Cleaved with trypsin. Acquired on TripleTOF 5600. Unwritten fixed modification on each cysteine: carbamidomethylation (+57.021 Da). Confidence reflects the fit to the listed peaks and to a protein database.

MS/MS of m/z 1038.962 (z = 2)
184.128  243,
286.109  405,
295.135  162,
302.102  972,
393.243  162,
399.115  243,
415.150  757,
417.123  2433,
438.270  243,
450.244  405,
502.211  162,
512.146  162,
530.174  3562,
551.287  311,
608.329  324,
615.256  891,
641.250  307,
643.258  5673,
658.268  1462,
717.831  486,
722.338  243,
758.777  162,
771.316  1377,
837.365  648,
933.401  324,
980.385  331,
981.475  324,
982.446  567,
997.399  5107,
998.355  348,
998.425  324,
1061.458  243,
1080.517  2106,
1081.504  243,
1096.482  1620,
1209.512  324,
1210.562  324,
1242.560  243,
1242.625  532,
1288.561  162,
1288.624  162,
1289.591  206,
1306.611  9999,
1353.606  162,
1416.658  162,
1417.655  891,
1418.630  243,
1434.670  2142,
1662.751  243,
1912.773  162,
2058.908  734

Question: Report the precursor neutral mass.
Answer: A neutral mass of 2075.909 Da follows from (m/z − 1.00728) × 2.

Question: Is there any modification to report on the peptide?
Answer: Yes, specifically acetylation on the N-terminus and oxidation on M17.

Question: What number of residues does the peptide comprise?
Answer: Length: 19 residues.

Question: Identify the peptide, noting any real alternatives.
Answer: [Acetyl]-ADGEDIQPLVCDNGTGM[Oxidation]VK
Confidence: 0.99

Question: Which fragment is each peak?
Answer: 450.244 [y4] | 551.287 [y5] | 722.338 [y7] | 837.365 [y8] | 997.399 [y9] | 1096.482 [y10] | 1306.611 [y12] | 1434.670 [y13] | 717.831 [y13^2+] | 1662.751 [y15] | 982.446 [y18^2+] | 286.109 [b3] | 415.150 [b4] | 530.174 [b5] | 643.258 [b6] | 771.316 [b7] | 1080.517 [b10] | 980.385 [y9-NH3] | 1288.624 [y12-H2O] | 1289.591 [y12-NH3] | 1416.658 [y13-H2O] | 1417.655 [y13-NH3] | 1912.773 [b18-H2O] | 417.123 [int DGED] | 438.270 [int QPLV]